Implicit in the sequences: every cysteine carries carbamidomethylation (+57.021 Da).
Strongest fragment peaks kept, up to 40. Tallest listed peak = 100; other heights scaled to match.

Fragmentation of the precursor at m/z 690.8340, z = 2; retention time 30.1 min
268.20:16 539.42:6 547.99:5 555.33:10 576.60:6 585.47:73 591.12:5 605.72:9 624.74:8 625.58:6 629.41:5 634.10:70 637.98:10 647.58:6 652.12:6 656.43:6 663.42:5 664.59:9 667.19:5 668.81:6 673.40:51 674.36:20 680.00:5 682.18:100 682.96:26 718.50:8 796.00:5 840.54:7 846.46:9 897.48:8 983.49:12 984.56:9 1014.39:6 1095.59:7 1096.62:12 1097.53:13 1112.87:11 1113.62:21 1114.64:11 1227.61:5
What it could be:
- NPGEHQYATDIK[+8.0142] - 99%
Calculated mass: 1379.6561 Da | Precursor mass error: -1.9 ppm | Matched intensity: 62% | Protein match: Mannosyl-glycoprotein endo-beta-N-acetylglucosamidase (NWMN_1667, A0A0H3KH72) | Position in protein: 236-247 | Neutral mass: 1379.653 Da | Residues whose order the peaks leave open: T9-D10, I11-K12
Fragment assignments:
- y2, 268.20
- y9-H2O++, 547.99
- y5, 555.33
- y10++, 585.47
- y11++, 634.10
- b6, 663.42
- parent-H2O++, 682.18
- y6, 718.50
- y7, 846.46
- b8, 897.48
- y8, 983.49
- y8 iso1, 984.56
- b10-NH3, 1096.62
- y9, 1112.87
- b10, 1113.62
- b10 iso1, 1114.64

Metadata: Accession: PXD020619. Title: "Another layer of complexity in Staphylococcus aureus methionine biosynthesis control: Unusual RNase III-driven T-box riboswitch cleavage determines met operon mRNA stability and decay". Sample from Staphylococcus aureus subsp. aureus str. Newman. Digestion: trypsin. How were the ions fragmented? By CID. MS2 resolution: low (0.5 m/z tolerance).